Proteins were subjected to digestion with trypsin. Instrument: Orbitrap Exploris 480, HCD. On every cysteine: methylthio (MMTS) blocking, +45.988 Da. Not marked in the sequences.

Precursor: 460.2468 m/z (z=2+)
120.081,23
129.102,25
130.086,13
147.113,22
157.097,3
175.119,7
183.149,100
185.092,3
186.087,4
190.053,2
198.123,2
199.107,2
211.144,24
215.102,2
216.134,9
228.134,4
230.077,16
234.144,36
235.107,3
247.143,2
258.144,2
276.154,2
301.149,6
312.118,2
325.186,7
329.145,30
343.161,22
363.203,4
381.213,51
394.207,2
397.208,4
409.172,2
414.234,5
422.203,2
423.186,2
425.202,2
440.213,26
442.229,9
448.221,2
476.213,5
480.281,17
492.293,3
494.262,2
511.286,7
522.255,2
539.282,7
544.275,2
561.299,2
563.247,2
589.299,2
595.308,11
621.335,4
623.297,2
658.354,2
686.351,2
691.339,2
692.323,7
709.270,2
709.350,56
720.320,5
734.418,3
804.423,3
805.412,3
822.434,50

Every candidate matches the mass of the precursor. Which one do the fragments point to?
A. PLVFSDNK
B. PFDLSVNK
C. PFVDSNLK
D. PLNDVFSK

PLNDVFSK, choice D. Number of matched b and y ions: 4 for A, 2 for B, 2 for C and 12 for D.

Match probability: 0.99
Peak identities: 147.113 y1, 234.144 y2, 381.213 y3, 480.281 y4, 595.308 y5, 709.350 y6, 822.434 y7, 211.144 b2, 325.186 b3, 440.213 b4, 539.282 b5, 686.351 b6, 129.102 y1-H2O, 130.086 y1-NH3, 216.134 y2-H2O, 363.203 y3-H2O, 691.339 y6-H2O, 692.323 y6-NH3, 804.423 y7-H2O, 805.412 y7-NH3, 422.203 b4-H2O, 423.186 b4-NH3, 522.255 b5-NH3, 183.149 a2, 511.286 a5, 658.354 a6, 215.102 internal-DV, 228.134 internal-LN, 230.077 internal-ND, 235.107 internal-FS, 247.143 internal-VF, 329.145 internal-NDV, 343.161 internal-LND, 442.229 internal-LNDV, 476.213 internal-NDVF, 120.081 imm(F)